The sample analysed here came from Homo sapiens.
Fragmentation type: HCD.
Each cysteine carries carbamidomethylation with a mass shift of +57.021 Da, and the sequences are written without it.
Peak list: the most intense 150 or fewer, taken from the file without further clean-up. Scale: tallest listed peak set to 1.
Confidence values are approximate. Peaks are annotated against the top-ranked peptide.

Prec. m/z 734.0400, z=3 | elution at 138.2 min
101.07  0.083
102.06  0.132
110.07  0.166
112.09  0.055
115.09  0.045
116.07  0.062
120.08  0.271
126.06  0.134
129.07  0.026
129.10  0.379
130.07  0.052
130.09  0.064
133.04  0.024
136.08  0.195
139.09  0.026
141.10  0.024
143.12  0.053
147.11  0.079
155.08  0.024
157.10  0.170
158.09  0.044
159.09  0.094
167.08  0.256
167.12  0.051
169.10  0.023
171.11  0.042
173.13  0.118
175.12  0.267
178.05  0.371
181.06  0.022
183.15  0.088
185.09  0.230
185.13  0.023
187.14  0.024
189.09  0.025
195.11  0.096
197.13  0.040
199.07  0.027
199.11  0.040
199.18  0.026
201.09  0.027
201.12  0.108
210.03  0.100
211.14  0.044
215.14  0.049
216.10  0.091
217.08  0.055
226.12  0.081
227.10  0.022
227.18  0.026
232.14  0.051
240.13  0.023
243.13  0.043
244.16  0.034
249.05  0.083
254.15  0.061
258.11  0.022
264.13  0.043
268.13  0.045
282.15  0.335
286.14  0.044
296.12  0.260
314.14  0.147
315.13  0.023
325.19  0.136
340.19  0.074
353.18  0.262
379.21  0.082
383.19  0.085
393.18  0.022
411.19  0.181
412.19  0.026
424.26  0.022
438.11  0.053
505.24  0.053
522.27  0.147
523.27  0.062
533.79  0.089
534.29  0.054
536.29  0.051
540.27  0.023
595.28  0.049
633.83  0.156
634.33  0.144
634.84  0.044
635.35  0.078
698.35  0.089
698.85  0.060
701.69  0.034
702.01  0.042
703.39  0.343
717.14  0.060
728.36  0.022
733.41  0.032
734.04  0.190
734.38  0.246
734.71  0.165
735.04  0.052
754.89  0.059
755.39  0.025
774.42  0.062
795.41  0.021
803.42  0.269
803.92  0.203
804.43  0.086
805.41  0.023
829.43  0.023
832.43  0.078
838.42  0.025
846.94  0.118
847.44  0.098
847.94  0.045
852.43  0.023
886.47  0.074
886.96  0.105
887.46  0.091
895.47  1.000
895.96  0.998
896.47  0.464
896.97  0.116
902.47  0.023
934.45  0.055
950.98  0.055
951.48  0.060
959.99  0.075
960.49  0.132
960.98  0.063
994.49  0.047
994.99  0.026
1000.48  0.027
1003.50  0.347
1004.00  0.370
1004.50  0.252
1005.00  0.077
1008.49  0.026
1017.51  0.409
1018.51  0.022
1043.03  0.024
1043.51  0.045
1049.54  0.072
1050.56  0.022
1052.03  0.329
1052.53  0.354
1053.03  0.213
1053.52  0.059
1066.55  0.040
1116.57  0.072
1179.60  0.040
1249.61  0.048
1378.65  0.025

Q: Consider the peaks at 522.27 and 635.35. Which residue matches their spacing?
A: Peak-to-peak difference 113.08; matches leucine or isoleucine (L/I), residue mass 113.08.

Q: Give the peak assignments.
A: 175.12 = y1 +R, 522.27 = y4 +PSY, 635.35 = y5 +L, 533.79 = y8++ +FQR, 633.83 = y10++ +AE, 698.35 = y11++ +E, 754.89 = y12++ +L, 803.42 = y13++ +P, 846.94 = y14++ +S, 895.47 = y15++ +P, 959.99 = y16++ +E, 1003.50 = y17++ +S, 1052.03 = y18++ +P, 701.69 = y18+++, 195.11 = b2 +PP, 282.15 = b3 +S, 411.19 = b4 +E, 595.28 = b6 +PS, 805.41 = b8 +PL, 934.45 = b9 +E, 158.09 = y1-NH3, 505.24 = y4-NH3, 774.42 = y6-NH3, 1049.54 = y8-NH3, 838.42 = y14-NH3++, 886.47 = y15-H2O++, 886.96 = y15-NH3++, 950.98 = y16-H2O++, 994.49 = y17-H2O++, 1043.03 = y18-H2O++, 1043.51 = y18-NH3++, 264.13 = b3-H2O, 393.18 = b4-H2O, 167.12 = a2, 254.15 = a3, 383.19 = a4, 728.36 = precursor-NH3+++, 734.04 = precursor+++, 157.10 = int PS-CO, 167.08 = int PS-H2O, 183.15 = int PL-CO, 185.09 = int PS, 189.09 = int SE-CO, 199.07 = int SE-H2O, 199.11 = int EP-CO, 201.09 = int EA, 211.14 = int PL, 215.14 = int LE-CO, 217.08 = int SE, 227.10 = int EP, 243.13 = int LE, 296.12 = int PSE-H2O, 314.14 = int PSE, 340.19 = int PLE, 540.27 = int PLEAE, 101.07 = Q immonium, 102.06 = E immonium, 112.09 = R-NH3 immonium, 120.08 = F immonium, 136.08 = Y immonium, 412.19 = b4 M+1, 534.29 = y8++ M+1, 634.33 = y10++ M+1, 634.84 = y10++ M+2, 698.85 = y11++ M+1, 734.38 = precursor+++ M+1, 734.71 = precursor+++ M+2, 735.04 = precursor+++ M+3, 755.39 = y12++ M+1, 803.92 = y13++ M+1, 804.43 = y13++ M+2, 847.44 = y14++ M+1, 847.94 = y14++ M+2, 887.46 = y15-NH3++ M+1, 895.96 = y15++ M+1, 896.47 = y15++ M+2, 896.97 = y15++ M+3, 951.48 = y16-H2O++ M+1, 960.49 = y16++ M+1, 960.98 = y16++ M+2, 994.99 = y17-H2O++ M+1, 1004.00 = y17++ M+1, 1004.50 = y17++ M+2, 1005.00 = y17++ M+3, 1050.56 = y8-NH3 M+1, 1052.53 = y18++ M+1, 1053.03 = y18++ M+2, 1053.52 = y18++ M+3

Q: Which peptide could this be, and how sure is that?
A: PPSEPSPLEAEFQRLPSYR
Confidence: 99%